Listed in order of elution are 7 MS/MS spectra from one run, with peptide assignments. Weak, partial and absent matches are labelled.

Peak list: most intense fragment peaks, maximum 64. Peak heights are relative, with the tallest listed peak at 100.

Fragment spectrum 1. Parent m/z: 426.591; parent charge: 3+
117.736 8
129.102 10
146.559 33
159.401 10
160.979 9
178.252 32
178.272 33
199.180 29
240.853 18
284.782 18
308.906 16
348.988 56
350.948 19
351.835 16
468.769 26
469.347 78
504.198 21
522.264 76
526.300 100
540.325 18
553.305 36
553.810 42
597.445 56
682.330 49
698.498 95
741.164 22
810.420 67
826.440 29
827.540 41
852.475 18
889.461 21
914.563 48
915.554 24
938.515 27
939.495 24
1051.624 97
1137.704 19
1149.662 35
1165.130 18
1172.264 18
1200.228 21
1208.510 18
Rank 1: LLPKKTESHKP
Probability: 99%
Annotated peaks:
117.736 8 unassigned
129.102 10 unassigned
146.559 33 unassigned
159.401 10 unassigned
160.979 9 unassigned
178.252 32 unassigned
178.272 33 unassigned
199.180 29 a2
240.853 18 unassigned
284.782 18 unassigned
308.906 16 unassigned
348.988 56 unassigned
350.948 19 unassigned
351.835 16 unassigned
468.769 26 y8-H2O^2
469.347 78 c4
504.198 21 unassigned
522.264 76 unassigned
526.300 100 y9^2
540.325 18 unassigned
553.305 36 unassigned
553.810 42 unassigned
597.445 56 c5
682.330 49 z6
698.498 95 c6
741.164 22 unassigned
810.420 67 z7
826.440 29 y7
827.540 41 c7
852.475 18 unassigned
889.461 21 unassigned
914.563 48 c8
915.554 24 unassigned
938.515 27 z8
939.495 24 unassigned
1051.624 97 c9
1137.704 19 unassigned
1149.662 35 z10+H
1165.130 18 unassigned
1172.264 18 unassigned
1200.228 21 unassigned
1208.510 18 unassigned

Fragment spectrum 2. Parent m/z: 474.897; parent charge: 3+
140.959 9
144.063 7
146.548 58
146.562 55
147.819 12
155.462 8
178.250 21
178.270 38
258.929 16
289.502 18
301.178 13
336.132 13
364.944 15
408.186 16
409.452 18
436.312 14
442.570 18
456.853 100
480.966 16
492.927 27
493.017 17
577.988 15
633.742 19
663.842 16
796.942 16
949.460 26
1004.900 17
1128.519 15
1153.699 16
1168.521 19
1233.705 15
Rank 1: none found

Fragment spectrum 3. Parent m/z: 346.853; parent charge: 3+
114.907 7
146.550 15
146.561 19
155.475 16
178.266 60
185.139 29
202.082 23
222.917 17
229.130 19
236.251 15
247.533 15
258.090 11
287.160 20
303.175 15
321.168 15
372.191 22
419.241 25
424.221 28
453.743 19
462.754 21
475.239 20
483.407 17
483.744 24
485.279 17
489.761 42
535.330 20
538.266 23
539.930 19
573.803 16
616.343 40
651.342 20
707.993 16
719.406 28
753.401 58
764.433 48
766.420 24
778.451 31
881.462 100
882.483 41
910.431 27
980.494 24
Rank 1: NSGLINHQR
Probability: 99%
Annotated peaks:
114.907 7 unassigned
146.550 15 unassigned
146.561 19 unassigned
155.475 16 unassigned
178.266 60 unassigned
185.139 29 unassigned
202.082 23 b2
222.917 17 unassigned
229.130 19 unassigned
236.251 15 unassigned
247.533 15 unassigned
258.090 11 unassigned
287.160 20 z2
303.175 15 y2
321.168 15 unassigned
372.191 22 b4
419.241 25 y7^2
424.221 28 z3
453.743 19 y8-H2O^2
462.754 21 y8^2
475.239 20 unassigned
483.407 17 unassigned
483.744 24 unassigned
485.279 17 b5
489.761 42 unassigned
535.330 20 unassigned
538.266 23 z4
539.930 19 unassigned
573.803 16 unassigned
616.343 40 c6
651.342 20 z5
707.993 16 unassigned
719.406 28 unassigned
753.401 58 c7
764.433 48 z6
766.420 24 unassigned
778.451 31 unassigned
881.462 100 c8
882.483 41 unassigned
910.431 27 unassigned
980.494 24 unassigned

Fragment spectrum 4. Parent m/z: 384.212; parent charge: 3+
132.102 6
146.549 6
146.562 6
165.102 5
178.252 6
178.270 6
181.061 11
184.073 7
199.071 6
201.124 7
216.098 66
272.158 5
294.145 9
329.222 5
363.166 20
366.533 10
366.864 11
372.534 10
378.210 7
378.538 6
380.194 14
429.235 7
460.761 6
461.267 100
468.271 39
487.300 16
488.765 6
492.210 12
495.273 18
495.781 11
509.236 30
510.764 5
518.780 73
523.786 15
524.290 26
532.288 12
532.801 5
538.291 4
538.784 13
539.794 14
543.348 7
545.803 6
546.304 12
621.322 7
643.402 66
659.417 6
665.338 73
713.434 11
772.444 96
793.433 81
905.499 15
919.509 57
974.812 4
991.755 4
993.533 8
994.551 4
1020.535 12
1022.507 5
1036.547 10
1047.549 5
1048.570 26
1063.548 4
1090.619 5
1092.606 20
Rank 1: SQFERKKDL
Probability: 99%
Annotated peaks:
132.102 6 y1
146.549 6 unassigned
146.562 6 unassigned
165.102 5 unassigned
178.252 6 unassigned
178.270 6 unassigned
181.061 11 unassigned
184.073 7 unassigned
199.071 6 b2-NH3
201.124 7 unassigned
216.098 66 b2
272.158 5 unassigned
294.145 9 unassigned
329.222 5 unassigned
363.166 20 b3
366.533 10 unassigned
366.864 11 unassigned
372.534 10 unassigned
378.210 7 precursor-H2O^3
378.538 6 precursor-NH3^3
380.194 14 c3
429.235 7 unassigned
460.761 6 unassigned
461.267 100 c7^2
468.271 39 y7^2
487.300 16 z4
488.765 6 unassigned
492.210 12 b4
495.273 18 unassigned
495.781 11 unassigned
509.236 30 c4
510.764 5 unassigned
518.780 73 c8^2
523.786 15 y8-NH3^2
524.290 26 z8^2
532.288 12 unassigned
532.801 5 unassigned
538.291 4 unassigned
538.784 13 unassigned
539.794 14 unassigned
543.348 7 unassigned
545.803 6 unassigned
546.304 12 unassigned
621.322 7 unassigned
643.402 66 z5
659.417 6 y5
665.338 73 c5
713.434 11 unassigned
772.444 96 z6
793.433 81 c6
905.499 15 unassigned
919.509 57 z7
974.812 4 unassigned
991.755 4 unassigned
993.533 8 unassigned
994.551 4 unassigned
1020.535 12 unassigned
1022.507 5 unassigned
1036.547 10 c8
1047.549 5 unassigned
1048.570 26 unassigned
1063.548 4 unassigned
1090.619 5 unassigned
1092.606 20 unassigned

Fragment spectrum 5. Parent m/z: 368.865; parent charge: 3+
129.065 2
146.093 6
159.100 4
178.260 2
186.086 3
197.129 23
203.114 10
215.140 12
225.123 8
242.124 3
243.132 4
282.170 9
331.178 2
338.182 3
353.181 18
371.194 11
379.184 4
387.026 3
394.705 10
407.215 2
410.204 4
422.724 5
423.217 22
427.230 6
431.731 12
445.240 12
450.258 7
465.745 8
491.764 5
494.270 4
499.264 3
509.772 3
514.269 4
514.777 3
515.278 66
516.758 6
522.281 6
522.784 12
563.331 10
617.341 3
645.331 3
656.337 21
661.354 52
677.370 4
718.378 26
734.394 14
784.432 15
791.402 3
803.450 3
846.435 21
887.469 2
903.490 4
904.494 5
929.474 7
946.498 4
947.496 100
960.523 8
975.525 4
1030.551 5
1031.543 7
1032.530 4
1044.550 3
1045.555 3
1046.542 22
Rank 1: EIQGNPKYR
Probability: 99%
Annotated peaks:
129.065 2 unassigned
146.093 6 unassigned
159.100 4 z1
178.260 2 unassigned
186.086 3 internal QG
197.129 23 unassigned
203.114 10 unassigned
215.140 12 a2
225.123 8 b2-H2O
242.124 3 unassigned
243.132 4 b2
282.170 9 y4^2
331.178 2 z5^2
338.182 3 y2
353.181 18 b3-H2O
371.194 11 b3
379.184 4 unassigned
387.026 3 unassigned
394.705 10 unassigned
407.215 2 unassigned
410.204 4 b4-H2O
422.724 5 unassigned
423.217 22 y7-NH3^2
427.230 6 unassigned
431.731 12 y7^2
445.240 12 c4
450.258 7 z3
465.745 8 b8^2
491.764 5 unassigned
494.270 4 unassigned
499.264 3 unassigned
509.772 3 unassigned
514.269 4 unassigned
514.777 3 unassigned
515.278 66 unassigned
516.758 6 unassigned
522.281 6 unassigned
522.784 12 unassigned
563.331 10 y4
617.341 3 unassigned
645.331 3 unassigned
656.337 21 c6
661.354 52 z5
677.370 4 y5
718.378 26 z6
734.394 14 y6
784.432 15 c7
791.402 3 unassigned
803.450 3 unassigned
846.435 21 z7
887.469 2 unassigned
903.490 4 unassigned
904.494 5 unassigned
929.474 7 unassigned
946.498 4 unassigned
947.496 100 c8
960.523 8 z8+H
975.525 4 y8
1030.551 5 unassigned
1031.543 7 unassigned
1032.530 4 unassigned
1044.550 3 unassigned
1045.555 3 unassigned
1046.542 22 unassigned

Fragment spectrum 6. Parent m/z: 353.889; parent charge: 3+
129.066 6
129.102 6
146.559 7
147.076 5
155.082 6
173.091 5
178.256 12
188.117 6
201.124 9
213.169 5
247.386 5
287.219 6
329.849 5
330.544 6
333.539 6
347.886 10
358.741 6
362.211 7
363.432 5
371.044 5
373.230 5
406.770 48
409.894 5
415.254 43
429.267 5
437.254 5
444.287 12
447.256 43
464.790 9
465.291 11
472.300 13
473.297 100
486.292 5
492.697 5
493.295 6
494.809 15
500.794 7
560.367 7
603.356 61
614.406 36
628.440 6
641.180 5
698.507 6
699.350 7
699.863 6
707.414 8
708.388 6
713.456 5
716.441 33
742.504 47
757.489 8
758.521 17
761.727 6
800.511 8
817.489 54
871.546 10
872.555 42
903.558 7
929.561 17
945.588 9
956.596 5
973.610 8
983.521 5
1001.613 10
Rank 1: ATEKRLTKL
Probability: 99%
Annotated peaks:
129.066 6 unassigned
129.102 6 unassigned
146.559 7 unassigned
147.076 5 unassigned
155.082 6 b2-H2O
173.091 5 b2
178.256 12 unassigned
188.117 6 unassigned
201.124 9 unassigned
213.169 5 unassigned
247.386 5 unassigned
287.219 6 unassigned
329.849 5 unassigned
330.544 6 unassigned
333.539 6 unassigned
347.886 10 precursor-H2O^3
358.741 6 unassigned
362.211 7 unassigned
363.432 5 unassigned
371.044 5 unassigned
373.230 5 unassigned
406.770 48 unassigned
409.894 5 unassigned
415.254 43 unassigned
429.267 5 unassigned
437.254 5 unassigned
444.287 12 y7^2
447.256 43 c4
464.790 9 unassigned
465.291 11 unassigned
472.300 13 unassigned
473.297 100 c8^2
486.292 5 y8-NH3^2
492.697 5 unassigned
493.295 6 unassigned
494.809 15 y8^2
500.794 7 unassigned
560.367 7 unassigned
603.356 61 c5
614.406 36 z5
628.440 6 unassigned
641.180 5 unassigned
698.507 6 unassigned
699.350 7 unassigned
699.863 6 unassigned
707.414 8 unassigned
708.388 6 unassigned
713.456 5 unassigned
716.441 33 c6
742.504 47 z6
757.489 8 unassigned
758.521 17 y6
761.727 6 unassigned
800.511 8 unassigned
817.489 54 c7
871.546 10 z7
872.555 42 z7+H
903.558 7 unassigned
929.561 17 unassigned
945.588 9 c8
956.596 5 unassigned
973.610 8 unassigned
983.521 5 unassigned
1001.613 10 unassigned

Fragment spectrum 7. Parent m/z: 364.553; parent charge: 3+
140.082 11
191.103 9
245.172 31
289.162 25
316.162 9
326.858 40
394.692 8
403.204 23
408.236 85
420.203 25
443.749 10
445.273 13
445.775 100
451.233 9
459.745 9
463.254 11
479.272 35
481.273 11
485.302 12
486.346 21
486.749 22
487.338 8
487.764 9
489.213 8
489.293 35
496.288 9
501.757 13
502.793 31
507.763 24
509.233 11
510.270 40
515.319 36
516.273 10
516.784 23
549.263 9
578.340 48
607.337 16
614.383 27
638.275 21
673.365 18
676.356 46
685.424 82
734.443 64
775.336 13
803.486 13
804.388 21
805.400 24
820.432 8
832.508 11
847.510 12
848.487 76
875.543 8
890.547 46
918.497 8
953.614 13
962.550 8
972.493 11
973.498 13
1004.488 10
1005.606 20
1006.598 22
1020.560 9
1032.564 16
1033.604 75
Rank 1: ARYAVRRSL
Probability: 99%
Annotated peaks:
140.082 11 unassigned
191.103 9 unassigned
245.172 31 c2
289.162 25 unassigned
316.162 9 unassigned
326.858 40 unassigned
394.692 8 unassigned
403.204 23 unassigned
408.236 85 c3
420.203 25 unassigned
443.749 10 unassigned
445.273 13 unassigned
445.775 100 c7^2
451.233 9 unassigned
459.745 9 unassigned
463.254 11 unassigned
479.272 35 c4
481.273 11 unassigned
485.302 12 unassigned
486.346 21 unassigned
486.749 22 unassigned
487.338 8 unassigned
487.764 9 unassigned
489.213 8 unassigned
489.293 35 c8^2
496.288 9 unassigned
501.757 13 unassigned
502.793 31 z8^2
507.763 24 unassigned
509.233 11 unassigned
510.270 40 unassigned
515.319 36 z4
516.273 10 unassigned
516.784 23 unassigned
549.263 9 unassigned
578.340 48 c5
607.337 16 unassigned
614.383 27 z5
638.275 21 unassigned
673.365 18 unassigned
676.356 46 unassigned
685.424 82 z6
734.443 64 c6
775.336 13 unassigned
803.486 13 unassigned
804.388 21 unassigned
805.400 24 unassigned
820.432 8 unassigned
832.508 11 unassigned
847.510 12 unassigned
848.487 76 z7
875.543 8 unassigned
890.547 46 c7
918.497 8 unassigned
953.614 13 unassigned
962.550 8 unassigned
972.493 11 unassigned
973.498 13 unassigned
1004.488 10 unassigned
1005.606 20 unassigned
1006.598 22 unassigned
1020.560 9 unassigned
1032.564 16 unassigned
1033.604 75 unassigned

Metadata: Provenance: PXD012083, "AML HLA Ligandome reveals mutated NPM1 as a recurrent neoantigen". Sample organism: Homo sapiens. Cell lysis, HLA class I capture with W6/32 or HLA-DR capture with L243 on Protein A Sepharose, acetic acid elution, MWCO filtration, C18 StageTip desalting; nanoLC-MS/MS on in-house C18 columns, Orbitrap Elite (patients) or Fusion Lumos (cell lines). The peptides were not produced by a protease digestion step. The data were collected using EThcD fragmentation.